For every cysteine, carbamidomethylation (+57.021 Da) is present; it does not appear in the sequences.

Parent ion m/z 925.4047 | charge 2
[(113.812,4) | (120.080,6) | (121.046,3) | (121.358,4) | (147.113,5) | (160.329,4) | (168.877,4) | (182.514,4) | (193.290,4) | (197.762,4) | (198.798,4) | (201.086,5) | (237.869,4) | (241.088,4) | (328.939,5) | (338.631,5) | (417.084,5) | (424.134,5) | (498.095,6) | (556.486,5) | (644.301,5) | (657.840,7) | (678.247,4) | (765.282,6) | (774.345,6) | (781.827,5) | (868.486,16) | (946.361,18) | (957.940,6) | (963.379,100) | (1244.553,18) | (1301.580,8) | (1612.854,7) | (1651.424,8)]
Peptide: not identified
Neutral mass: 1848.795 Da

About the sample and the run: Experimental condition: run type: standard; material: synthetic phosphopeptide library; library pool: 2. The peptides are synthetic standards.